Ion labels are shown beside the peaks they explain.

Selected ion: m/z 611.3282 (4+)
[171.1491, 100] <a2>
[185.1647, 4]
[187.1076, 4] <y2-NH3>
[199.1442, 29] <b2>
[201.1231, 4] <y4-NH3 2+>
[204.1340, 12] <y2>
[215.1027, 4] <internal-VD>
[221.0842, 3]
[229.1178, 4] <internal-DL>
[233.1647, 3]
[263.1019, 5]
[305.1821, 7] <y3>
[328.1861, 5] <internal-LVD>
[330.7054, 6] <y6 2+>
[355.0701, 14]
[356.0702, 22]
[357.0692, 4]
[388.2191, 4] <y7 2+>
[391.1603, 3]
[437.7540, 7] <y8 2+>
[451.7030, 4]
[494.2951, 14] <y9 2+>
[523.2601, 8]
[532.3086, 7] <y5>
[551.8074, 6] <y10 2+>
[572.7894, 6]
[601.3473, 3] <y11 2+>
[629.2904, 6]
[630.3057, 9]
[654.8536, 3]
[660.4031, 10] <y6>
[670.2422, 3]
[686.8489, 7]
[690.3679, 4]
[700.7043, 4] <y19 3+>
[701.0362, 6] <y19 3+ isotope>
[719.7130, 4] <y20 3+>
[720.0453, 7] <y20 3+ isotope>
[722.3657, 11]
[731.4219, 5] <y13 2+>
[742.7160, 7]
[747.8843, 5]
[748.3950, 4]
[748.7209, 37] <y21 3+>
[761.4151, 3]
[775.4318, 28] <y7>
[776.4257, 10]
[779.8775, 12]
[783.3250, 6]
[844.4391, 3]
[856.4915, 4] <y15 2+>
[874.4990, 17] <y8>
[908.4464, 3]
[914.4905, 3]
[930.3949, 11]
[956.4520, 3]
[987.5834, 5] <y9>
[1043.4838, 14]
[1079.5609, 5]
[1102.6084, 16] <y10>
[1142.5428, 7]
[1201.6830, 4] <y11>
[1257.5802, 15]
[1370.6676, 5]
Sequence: VVSGGTDN(+0.98)HLFLVDLVDKNLTGK
Match confidence: moderate
Alternatives: VVSGGTDNHLFLVDLVDKNLTGK selected as M+1 [very weak]
Source protein: Serine hydroxymethyltransferase (glyA, Q8XA55)
Location: 309-331
Species: Escherichia coli

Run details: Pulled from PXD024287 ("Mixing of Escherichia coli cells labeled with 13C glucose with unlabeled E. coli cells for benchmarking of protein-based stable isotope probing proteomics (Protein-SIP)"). The sample comes from Escherichia coli. The sample: strain: K-12; material: cell pellet; medium: M9 minimal medium with glucose. Proteins were subjected to digestion with trypsin. Spectra were recorded on Q Exactive Plus using HCD fragmentation.